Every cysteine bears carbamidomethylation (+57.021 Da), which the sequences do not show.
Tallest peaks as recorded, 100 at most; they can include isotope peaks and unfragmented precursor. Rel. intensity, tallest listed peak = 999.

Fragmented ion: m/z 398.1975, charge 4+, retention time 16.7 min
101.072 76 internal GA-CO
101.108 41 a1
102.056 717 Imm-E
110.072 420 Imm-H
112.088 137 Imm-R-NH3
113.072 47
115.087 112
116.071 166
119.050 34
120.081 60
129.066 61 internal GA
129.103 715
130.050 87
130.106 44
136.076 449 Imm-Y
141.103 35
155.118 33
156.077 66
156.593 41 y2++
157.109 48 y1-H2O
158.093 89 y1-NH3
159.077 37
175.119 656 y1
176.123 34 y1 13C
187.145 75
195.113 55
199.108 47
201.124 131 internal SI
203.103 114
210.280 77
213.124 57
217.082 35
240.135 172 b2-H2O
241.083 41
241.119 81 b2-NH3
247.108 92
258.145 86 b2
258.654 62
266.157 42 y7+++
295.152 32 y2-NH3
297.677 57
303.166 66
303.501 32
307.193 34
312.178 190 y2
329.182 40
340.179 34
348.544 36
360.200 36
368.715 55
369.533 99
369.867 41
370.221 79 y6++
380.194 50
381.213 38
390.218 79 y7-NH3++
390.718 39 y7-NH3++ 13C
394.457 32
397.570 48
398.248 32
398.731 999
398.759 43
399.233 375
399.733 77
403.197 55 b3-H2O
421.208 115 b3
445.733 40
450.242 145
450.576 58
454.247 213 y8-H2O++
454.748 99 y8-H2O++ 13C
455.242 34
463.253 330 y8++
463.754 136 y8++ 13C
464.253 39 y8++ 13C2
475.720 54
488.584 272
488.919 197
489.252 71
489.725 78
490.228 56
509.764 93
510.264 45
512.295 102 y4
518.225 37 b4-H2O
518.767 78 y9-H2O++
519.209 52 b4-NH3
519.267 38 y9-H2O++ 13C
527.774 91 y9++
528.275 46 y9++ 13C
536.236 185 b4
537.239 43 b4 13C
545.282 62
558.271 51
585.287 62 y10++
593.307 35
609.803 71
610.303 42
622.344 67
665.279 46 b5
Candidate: KEYDEEGARSIHR
Certainty: 99%
Close rivals: none
Formula: C66H104N22O24 | Theoretical neutral mass: 1588.7594 Da | Mass error: +0.9 ppm | Intensity explained: 49% | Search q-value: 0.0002 | Precursor neutral mass: 1588.761 Da

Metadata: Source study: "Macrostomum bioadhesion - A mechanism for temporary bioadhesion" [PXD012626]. The biological source of the sample is Macrostomum lignano. Sample details: strain: DV1; material: tail tissue; extract: deglycosylated. Cleaved with Lys-N. Instrument: Q Exactive; fragmentation: HCD.